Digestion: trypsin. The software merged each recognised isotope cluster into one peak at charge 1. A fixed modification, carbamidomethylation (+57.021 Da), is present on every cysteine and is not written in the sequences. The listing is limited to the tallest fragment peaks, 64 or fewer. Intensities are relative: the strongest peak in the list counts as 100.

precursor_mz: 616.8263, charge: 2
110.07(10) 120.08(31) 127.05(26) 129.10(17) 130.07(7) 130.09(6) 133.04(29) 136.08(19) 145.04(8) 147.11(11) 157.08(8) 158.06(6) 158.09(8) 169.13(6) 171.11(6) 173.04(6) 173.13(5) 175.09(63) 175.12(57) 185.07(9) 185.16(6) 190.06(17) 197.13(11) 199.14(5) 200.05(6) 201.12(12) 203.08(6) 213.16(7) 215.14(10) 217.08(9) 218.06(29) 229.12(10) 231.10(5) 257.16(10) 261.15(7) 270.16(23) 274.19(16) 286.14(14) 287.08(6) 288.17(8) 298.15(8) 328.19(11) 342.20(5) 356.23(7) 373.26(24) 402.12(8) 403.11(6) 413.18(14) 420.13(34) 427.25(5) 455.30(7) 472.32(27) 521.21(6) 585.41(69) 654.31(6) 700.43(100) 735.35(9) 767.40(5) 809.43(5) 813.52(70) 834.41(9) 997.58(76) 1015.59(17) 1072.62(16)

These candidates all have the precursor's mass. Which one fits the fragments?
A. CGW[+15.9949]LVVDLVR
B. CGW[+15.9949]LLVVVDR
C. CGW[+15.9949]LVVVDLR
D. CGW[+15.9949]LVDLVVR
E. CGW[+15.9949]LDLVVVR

Option: E; peptide: CGW[+15.9949]LDLVVVR. The b and y ion matches total 8 for A, 7 for B, 7 for C, 9 for D and 11 for E.

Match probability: 0.90
Assignments: 133.04 a(1)+ | 158.09 y(1)-NH3+ | 175.12 y(1)+ | 185.16 LV-CO internal | 190.06 a(2)+ | 199.14 VV internal | 200.05 b(2)-H2O+ | 201.12 LD-CO internal | 213.16 LV internal | 218.06 b(2)+ | 229.12 LD internal | 257.16 y(2)-NH3+ | 274.19 y(2)+ | 328.19 DLV internal | 342.20 LDL internal | 356.23 y(3)-NH3+ | 373.26 y(3)+ | 402.12 b(3)-H2O+ | 420.13 b(3)+ | 427.25 DLVV internal | 455.30 y(4)-NH3+ | 472.32 y(4)+ | 585.41 y(5)+ | 700.43 y(6)+ | 813.52 y(7)+ | 997.58 y(8)-H2O+ | 1015.59 y(8)+ | 1072.62 y(9)+